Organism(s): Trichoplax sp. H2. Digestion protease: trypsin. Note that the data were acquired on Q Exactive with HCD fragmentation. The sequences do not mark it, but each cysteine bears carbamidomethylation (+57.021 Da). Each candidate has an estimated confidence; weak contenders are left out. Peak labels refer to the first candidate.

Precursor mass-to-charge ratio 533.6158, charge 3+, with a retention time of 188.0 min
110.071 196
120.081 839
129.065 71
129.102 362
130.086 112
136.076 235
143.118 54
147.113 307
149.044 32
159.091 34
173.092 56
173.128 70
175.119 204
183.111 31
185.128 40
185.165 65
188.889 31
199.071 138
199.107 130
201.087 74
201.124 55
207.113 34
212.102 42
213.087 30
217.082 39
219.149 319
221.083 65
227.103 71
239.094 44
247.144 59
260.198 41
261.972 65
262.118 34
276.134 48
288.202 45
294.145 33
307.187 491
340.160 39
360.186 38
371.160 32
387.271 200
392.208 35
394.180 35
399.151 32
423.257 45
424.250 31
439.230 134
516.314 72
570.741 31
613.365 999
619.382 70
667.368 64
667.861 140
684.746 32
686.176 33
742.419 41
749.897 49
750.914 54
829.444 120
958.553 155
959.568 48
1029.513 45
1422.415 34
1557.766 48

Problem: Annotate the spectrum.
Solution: 129.065 = b2; 175.119 = y1; 288.202 = y2; 307.187 = y5^2; 340.160 = b4-H2O; 387.271 = y3; 439.230 = b5-H2O; 516.314 = y4; 613.365 = y5; 829.444 = y7; 1029.513 = y9

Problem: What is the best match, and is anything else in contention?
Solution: GAQTVIAESEPEVLR
Confidence: near certain

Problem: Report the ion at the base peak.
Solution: The peak at m/z 613.365 is the ion y5, which here means the last 5 residues (PEVLR), charge 1+.

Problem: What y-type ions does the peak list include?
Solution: y1, y2, y3, y4, y5, y7 and y9.

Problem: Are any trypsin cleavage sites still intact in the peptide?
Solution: Missed sites: 0.

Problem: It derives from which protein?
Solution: Large ribosomal subunit protein eL21 (TRIADDRAFT_37276, B3RMF8, Trichoplax adhaerens), residues 137 to 151.